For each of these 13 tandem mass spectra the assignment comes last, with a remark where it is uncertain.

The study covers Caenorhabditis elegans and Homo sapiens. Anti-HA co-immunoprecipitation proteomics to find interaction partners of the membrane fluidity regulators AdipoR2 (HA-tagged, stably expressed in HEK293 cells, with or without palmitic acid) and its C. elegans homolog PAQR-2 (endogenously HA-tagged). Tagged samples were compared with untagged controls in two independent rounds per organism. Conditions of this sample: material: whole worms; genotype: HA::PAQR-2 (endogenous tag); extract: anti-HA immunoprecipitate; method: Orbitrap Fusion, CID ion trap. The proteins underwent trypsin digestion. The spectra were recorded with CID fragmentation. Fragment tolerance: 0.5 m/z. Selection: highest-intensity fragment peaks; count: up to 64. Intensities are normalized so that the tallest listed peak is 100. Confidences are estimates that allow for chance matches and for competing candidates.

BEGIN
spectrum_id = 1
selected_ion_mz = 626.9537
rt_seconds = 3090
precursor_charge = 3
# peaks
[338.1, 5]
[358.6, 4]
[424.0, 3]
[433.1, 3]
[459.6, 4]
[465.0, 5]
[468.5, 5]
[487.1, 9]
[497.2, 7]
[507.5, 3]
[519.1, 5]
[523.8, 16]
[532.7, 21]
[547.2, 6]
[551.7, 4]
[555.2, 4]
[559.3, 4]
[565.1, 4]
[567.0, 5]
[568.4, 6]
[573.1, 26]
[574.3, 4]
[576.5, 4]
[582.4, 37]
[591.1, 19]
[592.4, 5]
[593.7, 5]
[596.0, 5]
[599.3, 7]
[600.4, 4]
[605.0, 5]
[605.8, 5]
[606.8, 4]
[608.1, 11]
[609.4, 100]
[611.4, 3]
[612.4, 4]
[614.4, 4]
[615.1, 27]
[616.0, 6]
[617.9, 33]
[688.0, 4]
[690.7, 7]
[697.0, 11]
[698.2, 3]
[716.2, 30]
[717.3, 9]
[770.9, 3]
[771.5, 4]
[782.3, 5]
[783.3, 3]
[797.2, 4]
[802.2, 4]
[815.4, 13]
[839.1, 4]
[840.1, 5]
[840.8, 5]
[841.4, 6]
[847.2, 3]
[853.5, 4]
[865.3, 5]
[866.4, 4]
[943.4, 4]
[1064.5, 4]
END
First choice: EYRDTTVAGAVTQC[+45.9877]YR - 99%
Labelled peaks: 582.4 -> b11(2+) | 716.2 -> y5 | 615.1 -> y4 | 573.1 -> b11-H2O(2+) | 532.7 -> b10(2+) | 523.8 -> b10-H2O(2+) or y14-H2O(3+) | 815.4 -> y6 | 697.0 -> b13(2+) | 608.1 -> y11(2+) | 487.1 -> y3 | 717.3 -> y5 iso1 | 497.2 -> b9(2+) | 616.0 -> y4 iso1 | 547.2 -> b4-NH3 | 865.3 -> b7 | 338.1 -> y2 | 1064.5 -> b10 | 943.4 -> y8

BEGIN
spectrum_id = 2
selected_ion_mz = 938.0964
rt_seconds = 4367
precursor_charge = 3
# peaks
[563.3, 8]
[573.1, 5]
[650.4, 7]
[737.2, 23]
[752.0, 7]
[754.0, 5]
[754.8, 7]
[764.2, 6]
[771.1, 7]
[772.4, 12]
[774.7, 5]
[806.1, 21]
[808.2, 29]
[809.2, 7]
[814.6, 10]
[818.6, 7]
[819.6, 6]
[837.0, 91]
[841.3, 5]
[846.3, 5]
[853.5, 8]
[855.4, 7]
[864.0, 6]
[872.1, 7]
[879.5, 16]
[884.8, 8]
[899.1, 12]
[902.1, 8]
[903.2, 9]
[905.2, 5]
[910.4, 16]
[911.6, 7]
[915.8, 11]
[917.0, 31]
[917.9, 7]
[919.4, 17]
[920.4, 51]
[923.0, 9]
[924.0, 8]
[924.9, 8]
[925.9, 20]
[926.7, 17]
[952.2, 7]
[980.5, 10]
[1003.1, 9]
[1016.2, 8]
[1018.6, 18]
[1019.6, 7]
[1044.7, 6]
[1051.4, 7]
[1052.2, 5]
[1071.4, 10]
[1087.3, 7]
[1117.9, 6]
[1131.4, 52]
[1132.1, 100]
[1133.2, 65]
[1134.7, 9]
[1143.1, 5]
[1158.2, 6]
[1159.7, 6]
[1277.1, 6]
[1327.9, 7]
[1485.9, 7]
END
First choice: EKLC[+45.9877]YVALDFEQEM[+15.9949]ATAASSSSLEK - 90%
Labelled peaks: 917.0 -> b15(2+) | 808.2 -> y8 or b13(2+) | 737.2 -> y7 | 879.5 -> y9 | 980.5 -> y10 or y18(2+) | 1003.1 -> b17(2+) | 1016.2 -> y19(2+) | 563.3 -> y5 | 853.5 -> b7 | 1051.4 -> y11 | 650.4 -> y6 | 1052.2 -> y11 iso1

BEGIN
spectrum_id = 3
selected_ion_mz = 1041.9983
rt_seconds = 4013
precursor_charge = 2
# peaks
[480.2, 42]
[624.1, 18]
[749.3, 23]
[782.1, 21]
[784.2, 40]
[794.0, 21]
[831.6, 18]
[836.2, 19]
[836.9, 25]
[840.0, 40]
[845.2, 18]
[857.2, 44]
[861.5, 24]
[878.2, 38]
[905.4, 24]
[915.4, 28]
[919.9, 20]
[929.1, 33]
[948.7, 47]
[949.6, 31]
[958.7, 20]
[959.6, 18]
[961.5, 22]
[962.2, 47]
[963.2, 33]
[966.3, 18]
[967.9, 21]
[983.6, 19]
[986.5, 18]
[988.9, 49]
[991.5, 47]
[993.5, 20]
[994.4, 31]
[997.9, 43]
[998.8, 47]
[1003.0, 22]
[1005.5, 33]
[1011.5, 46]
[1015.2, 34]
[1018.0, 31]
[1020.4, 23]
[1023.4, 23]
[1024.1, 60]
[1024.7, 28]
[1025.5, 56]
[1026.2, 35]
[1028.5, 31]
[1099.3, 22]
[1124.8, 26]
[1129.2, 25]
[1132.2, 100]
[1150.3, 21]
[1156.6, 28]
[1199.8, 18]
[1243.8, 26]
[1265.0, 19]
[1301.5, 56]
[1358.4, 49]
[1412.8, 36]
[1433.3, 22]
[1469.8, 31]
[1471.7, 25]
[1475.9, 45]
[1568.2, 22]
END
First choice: GAVVGIDLGTTNSC[+45.9877]VAVM[+15.9949]EGK - 90%
Labelled peaks: 1301.5 -> y12 | 1358.4 -> y13 | 480.2 -> y4 | 1471.7 -> y14 | 749.3 -> y7 | 1099.3 -> y10 | 782.1 -> b9 | 794.0 -> y15(2+)

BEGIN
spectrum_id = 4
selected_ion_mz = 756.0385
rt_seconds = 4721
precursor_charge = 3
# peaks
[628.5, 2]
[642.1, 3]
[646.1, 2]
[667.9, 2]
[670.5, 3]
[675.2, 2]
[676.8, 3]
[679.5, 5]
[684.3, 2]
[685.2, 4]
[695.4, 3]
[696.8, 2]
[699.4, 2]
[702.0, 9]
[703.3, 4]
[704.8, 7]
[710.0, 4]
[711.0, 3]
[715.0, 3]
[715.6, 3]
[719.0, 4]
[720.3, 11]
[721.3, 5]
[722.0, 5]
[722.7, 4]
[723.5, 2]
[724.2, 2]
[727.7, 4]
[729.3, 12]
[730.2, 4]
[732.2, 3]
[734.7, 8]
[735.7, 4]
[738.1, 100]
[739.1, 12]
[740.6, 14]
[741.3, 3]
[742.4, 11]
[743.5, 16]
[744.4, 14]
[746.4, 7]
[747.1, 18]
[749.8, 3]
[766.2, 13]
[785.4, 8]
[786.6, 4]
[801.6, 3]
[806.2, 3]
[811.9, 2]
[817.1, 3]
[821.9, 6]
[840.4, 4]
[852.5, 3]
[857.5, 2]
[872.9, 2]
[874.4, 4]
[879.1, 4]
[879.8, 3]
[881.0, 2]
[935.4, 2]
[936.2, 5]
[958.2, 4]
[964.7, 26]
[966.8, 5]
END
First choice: GPAIGIDLGTTYSC[+45.9877]VGVFQHGK - 60%; alternatively something unlisted - 40%
Labelled peaks: 964.7 -> y18(2+)

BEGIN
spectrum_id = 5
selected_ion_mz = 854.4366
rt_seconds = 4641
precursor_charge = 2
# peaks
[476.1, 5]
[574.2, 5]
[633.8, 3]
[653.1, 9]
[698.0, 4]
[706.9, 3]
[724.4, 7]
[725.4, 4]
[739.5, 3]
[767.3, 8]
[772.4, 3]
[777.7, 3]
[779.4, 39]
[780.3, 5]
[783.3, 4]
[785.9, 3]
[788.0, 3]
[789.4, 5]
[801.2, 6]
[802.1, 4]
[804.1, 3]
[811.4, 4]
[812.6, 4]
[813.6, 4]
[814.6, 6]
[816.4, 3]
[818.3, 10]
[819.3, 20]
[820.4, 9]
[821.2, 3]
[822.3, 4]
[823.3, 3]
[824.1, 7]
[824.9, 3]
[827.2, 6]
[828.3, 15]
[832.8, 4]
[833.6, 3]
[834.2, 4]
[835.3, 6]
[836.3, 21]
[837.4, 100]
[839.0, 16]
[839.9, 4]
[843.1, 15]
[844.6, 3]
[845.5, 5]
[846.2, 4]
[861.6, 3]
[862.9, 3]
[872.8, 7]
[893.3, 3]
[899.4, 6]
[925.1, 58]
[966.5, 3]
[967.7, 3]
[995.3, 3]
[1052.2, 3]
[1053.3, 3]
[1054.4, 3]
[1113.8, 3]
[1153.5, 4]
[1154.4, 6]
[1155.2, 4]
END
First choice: ELALQTSQIC[+45.9877]VELSK - 90%
Labelled peaks: 837.4 -> y7 | 819.3 -> y7-H2O | 820.4 -> y7-H2O iso1 | 724.4 -> y6 | 476.1 -> y4 | 1153.5 -> y10 | 966.5 -> b9-H2O

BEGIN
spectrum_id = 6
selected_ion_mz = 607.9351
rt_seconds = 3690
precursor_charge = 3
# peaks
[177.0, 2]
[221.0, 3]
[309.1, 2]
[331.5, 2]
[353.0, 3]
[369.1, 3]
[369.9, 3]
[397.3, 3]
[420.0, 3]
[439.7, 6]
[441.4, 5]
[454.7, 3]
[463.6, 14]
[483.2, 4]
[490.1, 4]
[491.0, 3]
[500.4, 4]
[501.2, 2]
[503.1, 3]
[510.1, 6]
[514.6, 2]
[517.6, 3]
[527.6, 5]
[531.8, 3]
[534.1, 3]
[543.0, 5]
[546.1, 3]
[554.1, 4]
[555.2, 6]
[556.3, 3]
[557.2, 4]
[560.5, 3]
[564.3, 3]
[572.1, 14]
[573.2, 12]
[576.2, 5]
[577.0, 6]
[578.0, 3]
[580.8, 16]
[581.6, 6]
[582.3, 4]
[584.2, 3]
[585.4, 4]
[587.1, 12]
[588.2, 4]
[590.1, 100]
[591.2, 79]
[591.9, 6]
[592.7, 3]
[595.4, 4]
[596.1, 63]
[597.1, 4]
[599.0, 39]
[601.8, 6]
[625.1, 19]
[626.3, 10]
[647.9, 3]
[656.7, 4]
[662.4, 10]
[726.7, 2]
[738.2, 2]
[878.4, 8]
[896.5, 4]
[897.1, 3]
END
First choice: KGTDIM[+15.9949]YTGTLDC[+45.9877]WR - 85%; alternatively something unlisted - 15%
Labelled peaks: 590.1 -> b11-H2O(2+) | 599.0 -> b11(2+) | 625.1 -> y4 | 580.8 -> y9(2+) | 463.6 -> b8(2+) | 572.1 -> y9-H2O(2+) or y9-NH3(2+) | 662.4 -> b6 | 510.1 -> y3 | 896.5 -> y7 | 738.2 -> y5

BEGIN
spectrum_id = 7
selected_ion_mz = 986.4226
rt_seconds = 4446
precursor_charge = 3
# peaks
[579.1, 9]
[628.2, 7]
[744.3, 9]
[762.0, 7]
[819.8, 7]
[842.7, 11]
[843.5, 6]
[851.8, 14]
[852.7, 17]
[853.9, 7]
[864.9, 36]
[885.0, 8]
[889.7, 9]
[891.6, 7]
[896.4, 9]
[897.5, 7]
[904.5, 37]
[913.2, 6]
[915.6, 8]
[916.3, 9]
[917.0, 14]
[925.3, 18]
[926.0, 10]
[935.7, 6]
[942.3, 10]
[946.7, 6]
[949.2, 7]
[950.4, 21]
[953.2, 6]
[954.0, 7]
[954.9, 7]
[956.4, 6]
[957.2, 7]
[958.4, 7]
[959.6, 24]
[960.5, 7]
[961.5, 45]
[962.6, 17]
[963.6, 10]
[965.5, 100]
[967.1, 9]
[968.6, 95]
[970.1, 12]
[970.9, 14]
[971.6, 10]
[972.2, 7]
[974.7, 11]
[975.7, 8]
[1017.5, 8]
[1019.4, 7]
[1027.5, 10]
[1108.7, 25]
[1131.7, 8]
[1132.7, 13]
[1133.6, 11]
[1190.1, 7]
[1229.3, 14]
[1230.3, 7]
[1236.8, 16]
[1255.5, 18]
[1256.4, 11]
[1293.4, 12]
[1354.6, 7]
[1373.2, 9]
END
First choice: ADADLGDFHGETPYNVM[+15.9949]FGPDIC[+45.9877]GPTR - 90%
Labelled peaks: 961.5 -> y9 | 904.5 -> y8 | 864.9 -> y15(2+) | 1108.7 -> y10 | 1255.5 -> y11 | 962.6 -> y9 iso1 | 1236.8 -> y22(2+) | 851.8 -> b16(2+) | 1293.4 -> y23(2+) or b24(2+) | 1256.4 -> y11 iso1 | 1027.5 -> b19(2+) | 942.3 -> b9 | 579.1 -> y5 | 915.6 -> y16(2+) | 1190.1 -> b22(2+) | 1354.6 -> y12

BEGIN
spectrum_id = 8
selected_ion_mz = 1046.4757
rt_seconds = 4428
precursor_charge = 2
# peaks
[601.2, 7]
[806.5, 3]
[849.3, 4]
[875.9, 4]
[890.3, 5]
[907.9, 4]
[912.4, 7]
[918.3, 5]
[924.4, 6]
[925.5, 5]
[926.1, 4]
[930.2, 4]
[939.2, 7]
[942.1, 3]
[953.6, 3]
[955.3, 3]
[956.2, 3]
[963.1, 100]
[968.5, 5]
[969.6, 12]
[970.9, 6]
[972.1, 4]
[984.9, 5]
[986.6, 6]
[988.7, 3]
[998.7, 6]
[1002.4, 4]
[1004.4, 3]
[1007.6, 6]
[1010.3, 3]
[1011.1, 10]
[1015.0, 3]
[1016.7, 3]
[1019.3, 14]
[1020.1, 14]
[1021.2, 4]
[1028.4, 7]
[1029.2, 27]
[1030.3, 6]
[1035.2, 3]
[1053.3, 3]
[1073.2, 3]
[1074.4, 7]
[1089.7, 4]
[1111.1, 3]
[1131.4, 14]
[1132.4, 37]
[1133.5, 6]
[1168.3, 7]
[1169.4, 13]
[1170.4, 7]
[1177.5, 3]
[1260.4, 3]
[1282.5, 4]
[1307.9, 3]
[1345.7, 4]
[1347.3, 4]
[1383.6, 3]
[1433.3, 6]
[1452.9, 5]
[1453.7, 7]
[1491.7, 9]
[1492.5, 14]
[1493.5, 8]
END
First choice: SQQQEPLLC[+45.9877]PSYQSYFK - 85%; alternatively something unlisted - 15%
Labelled peaks: 1019.3 -> y8 | 1491.7 -> y12 | 1168.3 -> y9 | 601.2 -> b5 | 924.4 -> b8 | 925.5 -> b8 iso1 | 1002.4 -> y8-NH3

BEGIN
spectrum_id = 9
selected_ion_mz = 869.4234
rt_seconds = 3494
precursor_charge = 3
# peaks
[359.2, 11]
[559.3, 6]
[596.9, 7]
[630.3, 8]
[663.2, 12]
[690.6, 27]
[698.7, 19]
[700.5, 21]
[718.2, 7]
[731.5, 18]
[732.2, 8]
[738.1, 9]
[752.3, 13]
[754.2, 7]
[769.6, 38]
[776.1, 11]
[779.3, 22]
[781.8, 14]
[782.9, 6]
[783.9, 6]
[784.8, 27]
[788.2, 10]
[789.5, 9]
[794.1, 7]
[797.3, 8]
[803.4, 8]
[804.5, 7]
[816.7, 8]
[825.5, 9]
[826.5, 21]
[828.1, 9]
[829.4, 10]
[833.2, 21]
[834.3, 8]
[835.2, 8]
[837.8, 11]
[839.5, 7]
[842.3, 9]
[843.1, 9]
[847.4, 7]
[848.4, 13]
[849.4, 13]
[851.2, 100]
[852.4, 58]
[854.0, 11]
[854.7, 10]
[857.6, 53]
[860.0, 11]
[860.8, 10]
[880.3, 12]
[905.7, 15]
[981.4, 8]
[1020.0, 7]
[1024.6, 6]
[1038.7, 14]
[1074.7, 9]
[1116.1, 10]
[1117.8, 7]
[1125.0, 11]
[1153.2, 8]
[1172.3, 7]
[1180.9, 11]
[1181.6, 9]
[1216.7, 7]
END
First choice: LIQDVANKANEEAGDGTTC[+45.9877]ATVLAR - 99%
Labelled peaks: 784.8 -> b15(2+) | 779.3 -> y7 | 698.7 -> b13(2+) | 1038.7 -> y10 | 880.3 -> y8 | 663.2 -> b12(2+) | 1125.0 -> b22(2+) | 776.1 -> b15-H2O(2+) | 1180.9 -> b23(2+) | 359.2 -> y3 | 630.3 -> y6 | 981.4 -> y9 | 754.2 -> b7 | 794.1 -> y23(3+) | 1216.7 -> b24(2+) | 596.9 -> y12-H2O(2+) | 559.3 -> y5 | 1024.6 -> b20(2+)

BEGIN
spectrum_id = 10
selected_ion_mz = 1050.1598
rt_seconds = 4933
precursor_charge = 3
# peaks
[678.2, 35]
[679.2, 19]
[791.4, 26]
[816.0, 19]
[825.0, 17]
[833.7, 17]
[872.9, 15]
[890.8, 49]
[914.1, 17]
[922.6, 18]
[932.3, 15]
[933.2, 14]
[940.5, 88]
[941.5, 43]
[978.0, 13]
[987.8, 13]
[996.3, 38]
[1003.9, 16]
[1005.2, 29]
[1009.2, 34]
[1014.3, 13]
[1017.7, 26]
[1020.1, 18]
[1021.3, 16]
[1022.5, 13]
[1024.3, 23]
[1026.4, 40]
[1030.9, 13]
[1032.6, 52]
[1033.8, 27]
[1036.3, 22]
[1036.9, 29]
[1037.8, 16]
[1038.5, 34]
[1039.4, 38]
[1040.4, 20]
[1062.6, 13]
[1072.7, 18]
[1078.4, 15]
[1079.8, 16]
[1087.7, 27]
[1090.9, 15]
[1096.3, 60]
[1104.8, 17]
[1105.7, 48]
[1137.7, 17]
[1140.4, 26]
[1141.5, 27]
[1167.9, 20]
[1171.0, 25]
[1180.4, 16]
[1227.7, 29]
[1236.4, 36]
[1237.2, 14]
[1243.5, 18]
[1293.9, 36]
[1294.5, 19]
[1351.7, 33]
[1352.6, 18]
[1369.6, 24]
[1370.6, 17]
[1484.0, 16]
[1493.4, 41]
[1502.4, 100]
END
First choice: GQFHEYQESTIGAAFLTQTVC[+45.9877]LDDTTVK - 90%
Labelled peaks: 940.5 -> y8 | 890.8 -> b16(2+) | 941.5 -> y8 iso1 | 1039.4 -> y9 | 1293.9 -> b23(2+) | 1236.4 -> b22(2+) | 678.2 -> y6 | 1005.2 -> b18(2+) | 1140.4 -> y10 | 791.4 -> y7 | 1369.6 -> y12 | 1040.4 -> y9 iso1 | 679.2 -> y6 iso1 | 825.0 -> b15-H2O(2+) | 1370.6 -> y12 iso1 | 1078.4 -> a9

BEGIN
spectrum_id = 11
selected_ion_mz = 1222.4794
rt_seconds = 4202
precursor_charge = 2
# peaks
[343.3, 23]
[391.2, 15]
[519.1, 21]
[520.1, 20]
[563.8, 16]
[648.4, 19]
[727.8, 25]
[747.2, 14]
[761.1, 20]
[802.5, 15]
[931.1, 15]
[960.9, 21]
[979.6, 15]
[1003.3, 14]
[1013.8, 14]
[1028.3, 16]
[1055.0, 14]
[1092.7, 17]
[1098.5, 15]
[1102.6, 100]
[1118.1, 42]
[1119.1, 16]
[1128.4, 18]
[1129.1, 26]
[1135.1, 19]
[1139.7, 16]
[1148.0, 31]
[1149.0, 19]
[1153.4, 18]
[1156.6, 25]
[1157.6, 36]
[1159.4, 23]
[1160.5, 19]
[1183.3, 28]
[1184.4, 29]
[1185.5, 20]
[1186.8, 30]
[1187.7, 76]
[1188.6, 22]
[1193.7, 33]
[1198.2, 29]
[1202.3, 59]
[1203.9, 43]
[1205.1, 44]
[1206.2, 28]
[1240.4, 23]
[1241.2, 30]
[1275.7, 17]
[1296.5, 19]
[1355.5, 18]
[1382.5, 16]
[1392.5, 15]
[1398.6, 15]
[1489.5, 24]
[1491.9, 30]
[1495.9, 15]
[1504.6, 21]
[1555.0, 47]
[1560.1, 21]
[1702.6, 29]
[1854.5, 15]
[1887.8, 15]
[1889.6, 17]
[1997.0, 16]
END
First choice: DNLTLWTSDSAGEEC[+45.9877]DAAEGAEN - 55%; alternatively something unlisted - 45%
Labelled peaks: 1183.3 -> y11 | 1240.4 -> y12 | 343.3 -> b3 | 519.1 -> y5 | 1028.3 -> b9-H2O | 1854.5 -> b17 | 1887.8 -> y18 | 1398.6 -> y14

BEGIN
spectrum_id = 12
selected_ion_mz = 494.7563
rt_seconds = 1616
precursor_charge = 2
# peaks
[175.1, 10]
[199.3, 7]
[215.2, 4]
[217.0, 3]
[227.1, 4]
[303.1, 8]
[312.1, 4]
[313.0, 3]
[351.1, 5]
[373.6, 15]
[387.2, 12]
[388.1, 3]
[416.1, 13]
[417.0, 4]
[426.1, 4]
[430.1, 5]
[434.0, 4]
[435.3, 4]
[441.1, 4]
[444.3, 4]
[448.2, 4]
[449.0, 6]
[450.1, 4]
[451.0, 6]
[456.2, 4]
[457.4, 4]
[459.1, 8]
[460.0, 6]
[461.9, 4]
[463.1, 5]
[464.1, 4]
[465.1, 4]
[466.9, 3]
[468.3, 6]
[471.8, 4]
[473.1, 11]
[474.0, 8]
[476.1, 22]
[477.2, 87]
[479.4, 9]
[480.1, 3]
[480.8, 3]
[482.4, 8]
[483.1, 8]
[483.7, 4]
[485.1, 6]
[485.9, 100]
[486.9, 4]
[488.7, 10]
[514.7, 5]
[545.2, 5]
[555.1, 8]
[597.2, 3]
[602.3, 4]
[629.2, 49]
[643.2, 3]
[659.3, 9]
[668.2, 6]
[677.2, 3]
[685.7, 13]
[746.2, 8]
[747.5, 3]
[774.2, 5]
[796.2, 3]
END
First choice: ELSGGELQR - 99%
Labelled peaks: 485.9 -> precursor-H2O(2+) | 373.6 -> y7(2+) | 416.1 -> y3 | 387.2 -> b4 | 175.1 -> y1 | 659.3 -> y6 | 303.1 -> y2 | 746.2 -> y7 | 555.1 -> b6-H2O | 668.2 -> b7-H2O | 444.3 -> b5 | 602.3 -> y5 | 426.1 -> b5-H2O | 312.1 -> b3-H2O | 417.0 -> y3 iso1 | 388.1 -> b4 iso1 | 796.2 -> b8-H2O

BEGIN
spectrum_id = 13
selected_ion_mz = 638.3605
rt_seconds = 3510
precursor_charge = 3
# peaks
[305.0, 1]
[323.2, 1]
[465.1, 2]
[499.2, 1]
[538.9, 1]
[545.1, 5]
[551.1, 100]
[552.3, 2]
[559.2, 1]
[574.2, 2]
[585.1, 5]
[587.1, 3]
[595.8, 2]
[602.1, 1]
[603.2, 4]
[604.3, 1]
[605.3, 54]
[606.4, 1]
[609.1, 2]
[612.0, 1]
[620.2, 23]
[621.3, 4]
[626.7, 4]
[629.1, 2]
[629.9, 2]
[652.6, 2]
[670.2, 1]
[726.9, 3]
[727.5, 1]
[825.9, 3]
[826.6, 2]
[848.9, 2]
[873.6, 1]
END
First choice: SEVGKVDILVNNAGIVTGK - 60%; alternatively something unlisted - 40%
Labelled peaks: none made